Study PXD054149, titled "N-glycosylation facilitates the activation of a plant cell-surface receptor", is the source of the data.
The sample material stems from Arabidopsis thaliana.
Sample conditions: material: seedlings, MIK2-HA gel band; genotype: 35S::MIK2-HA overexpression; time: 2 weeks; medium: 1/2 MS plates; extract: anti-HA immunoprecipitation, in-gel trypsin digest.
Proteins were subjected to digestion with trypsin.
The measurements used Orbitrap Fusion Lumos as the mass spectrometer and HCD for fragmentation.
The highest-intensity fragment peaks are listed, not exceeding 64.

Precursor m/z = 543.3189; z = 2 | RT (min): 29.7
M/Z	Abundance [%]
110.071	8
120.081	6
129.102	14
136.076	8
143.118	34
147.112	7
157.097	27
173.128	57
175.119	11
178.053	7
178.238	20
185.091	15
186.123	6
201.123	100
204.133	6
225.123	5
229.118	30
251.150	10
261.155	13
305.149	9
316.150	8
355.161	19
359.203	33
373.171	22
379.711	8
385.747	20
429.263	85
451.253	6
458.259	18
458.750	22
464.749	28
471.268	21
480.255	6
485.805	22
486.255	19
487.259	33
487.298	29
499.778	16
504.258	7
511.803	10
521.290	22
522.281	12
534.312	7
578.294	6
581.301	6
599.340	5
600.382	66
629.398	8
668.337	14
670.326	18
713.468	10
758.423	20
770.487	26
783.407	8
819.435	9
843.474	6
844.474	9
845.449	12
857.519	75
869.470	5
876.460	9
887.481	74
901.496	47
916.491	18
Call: DISGIIKPSR (0.99)
Mods: none | Elemental formula: C47H84N14O15 | Calculated monoisotopic mass: 1084.6241 Da | Precursor error: -0.7 ppm | Protein: ABC transporter G family member 34 (ABCG34, Q7PC87) | Protein's organism: Arabidopsis thaliana | Precursor neutral mass: 1084.623 Da
Fragment ions:
mz,ion
175.119,y1+
359.203,y3+
487.298,y4+
600.382,y5+
713.468,y6+
770.487,y7+
385.747,y7++
857.519,y8+
429.263,y8++
485.805,y9++
229.118,b2+
316.150,b3+
373.171,b4+
486.255,b5+
599.340,b6+
355.161,b4-H2O+
201.123,a2+
458.259,a5+
534.312,p-H2O++
157.097,internal PS-CO
185.091,internal PS